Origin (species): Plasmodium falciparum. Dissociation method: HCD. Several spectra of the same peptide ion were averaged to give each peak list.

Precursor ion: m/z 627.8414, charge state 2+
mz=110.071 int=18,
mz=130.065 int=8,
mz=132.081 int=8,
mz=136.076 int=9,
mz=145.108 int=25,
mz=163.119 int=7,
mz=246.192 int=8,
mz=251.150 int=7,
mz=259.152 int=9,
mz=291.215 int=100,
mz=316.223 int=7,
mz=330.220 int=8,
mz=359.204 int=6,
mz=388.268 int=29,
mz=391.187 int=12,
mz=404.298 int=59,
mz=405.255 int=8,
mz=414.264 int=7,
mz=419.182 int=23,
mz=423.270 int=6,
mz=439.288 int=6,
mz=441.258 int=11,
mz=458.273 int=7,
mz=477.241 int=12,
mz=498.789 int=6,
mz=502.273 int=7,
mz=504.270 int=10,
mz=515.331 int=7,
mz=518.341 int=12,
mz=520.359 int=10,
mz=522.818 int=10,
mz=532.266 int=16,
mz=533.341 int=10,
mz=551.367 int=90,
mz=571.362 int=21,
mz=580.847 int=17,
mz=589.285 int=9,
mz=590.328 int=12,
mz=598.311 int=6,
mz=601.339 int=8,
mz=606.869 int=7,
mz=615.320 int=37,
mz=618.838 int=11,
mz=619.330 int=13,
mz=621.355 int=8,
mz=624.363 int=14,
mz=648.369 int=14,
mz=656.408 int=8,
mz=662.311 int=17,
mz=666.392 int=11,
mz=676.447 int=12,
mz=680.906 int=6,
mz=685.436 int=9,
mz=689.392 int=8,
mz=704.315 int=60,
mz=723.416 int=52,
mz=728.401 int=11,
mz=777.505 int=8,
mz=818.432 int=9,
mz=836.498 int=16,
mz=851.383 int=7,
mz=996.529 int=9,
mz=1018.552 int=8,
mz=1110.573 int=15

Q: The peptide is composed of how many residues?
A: 8 residues long.

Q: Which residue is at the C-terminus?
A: K = lysine.

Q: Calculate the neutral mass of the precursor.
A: 1253.668 Da, where the mass equals 2 times (m/z − 1.00728).

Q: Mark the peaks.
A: 291.215 [y1+]; 551.367 [y3+]; 704.315 [b5+]; 404.298 [y2+]; 723.416 [y5+]; 145.108 [tag ion]; 419.182 [b2+]; 532.266 [b3+]; 836.498 [y6+]; 619.330 [p-NH3++]; 391.187 [a2+]; 666.392 [y4+]; 618.838 [p-H2O++]; 504.270 [a3+]; 996.529 [y7+]; 589.285 [b4+]; 259.152 [b1+]; 851.383 [b6+]

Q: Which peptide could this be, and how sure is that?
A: (+144.10)-NC(+57.02)IGDFLK(+144.10)
How sure: 0.99

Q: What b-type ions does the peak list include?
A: b1, b2, b3, b4, b5 and b6.

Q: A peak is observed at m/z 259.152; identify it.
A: The m/z 259.152 peak is b1+, meaning the first residue (N), charge 1+.

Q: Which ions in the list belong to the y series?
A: y1, y2, y3, y4, y5, y6 and y7.